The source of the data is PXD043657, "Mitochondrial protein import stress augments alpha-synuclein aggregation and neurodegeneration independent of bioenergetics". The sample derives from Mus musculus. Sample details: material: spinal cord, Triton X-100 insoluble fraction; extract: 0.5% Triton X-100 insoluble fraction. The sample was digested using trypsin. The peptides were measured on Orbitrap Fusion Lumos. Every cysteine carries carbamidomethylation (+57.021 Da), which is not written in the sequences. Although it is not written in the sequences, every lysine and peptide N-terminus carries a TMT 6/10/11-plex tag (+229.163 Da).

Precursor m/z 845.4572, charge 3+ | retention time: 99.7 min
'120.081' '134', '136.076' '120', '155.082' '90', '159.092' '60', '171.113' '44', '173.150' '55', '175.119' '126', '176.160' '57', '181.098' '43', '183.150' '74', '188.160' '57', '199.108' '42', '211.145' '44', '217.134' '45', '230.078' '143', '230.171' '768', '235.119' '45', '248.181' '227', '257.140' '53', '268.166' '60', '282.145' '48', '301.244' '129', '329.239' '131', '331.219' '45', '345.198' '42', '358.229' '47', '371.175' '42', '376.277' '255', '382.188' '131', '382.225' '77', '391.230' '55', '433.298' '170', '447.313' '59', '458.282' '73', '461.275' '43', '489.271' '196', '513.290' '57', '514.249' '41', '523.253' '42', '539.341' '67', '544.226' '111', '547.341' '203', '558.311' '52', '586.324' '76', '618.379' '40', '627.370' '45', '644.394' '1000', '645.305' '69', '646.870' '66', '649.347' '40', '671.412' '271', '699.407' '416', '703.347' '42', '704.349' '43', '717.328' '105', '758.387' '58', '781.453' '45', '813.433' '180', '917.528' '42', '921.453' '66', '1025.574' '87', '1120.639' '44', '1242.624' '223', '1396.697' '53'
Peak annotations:
- 376.277: y1 +K
- 433.298: y2 +G
- 547.341: y3 +N
- 644.394: y4 +P
- 781.453: y5 +H
- 391.230: y5++
- 1025.574: y7 +PF
- 513.290: y7++
- 646.870: y10++ +PGL
- 329.239: b1 +V
- 489.271: b2 +C
- 586.324: b3 +P
- 699.407: b4 +L
- 1242.624: b9
- 1396.697: b11 +PG
- 627.370: y4-NH3
- 301.244: a1
- 461.275: a2
- 671.412: a4
- 155.082: internal PG
- 171.113: internal GL
- 181.098: internal PT-H2O
- 183.150: internal PL-CO
- 199.108: internal PT
- 211.145: internal PL
- 235.119: internal HP
- 268.166: internal PGL
- 371.175: internal CPL
- 382.188: internal PFH
- 544.226: internal PTTED
- 649.347: internal PGLPFH
- 120.081: imm. F
- 230.171: cleaved tag
Proposed peptides: {"VCPLPTTEDPGLPFHPNGK": 0.99}
Mods: only the fixed ones
Formula: C109[13C]8H182N26[15N]2O32S
Calculated monoisotopic mass: 2533.3405 Da
Error: +3.7 ppm
Intensity explained: 70%
Bonds covered: 12 of 18
From protein: LanC-like protein 2 (Lancl2, Q9JJK2)
Taxon: Mus musculus
Observed mass: 2533.350 Da
Order not fixed by the main ion series: P5-D9, P10-G11, P13-F14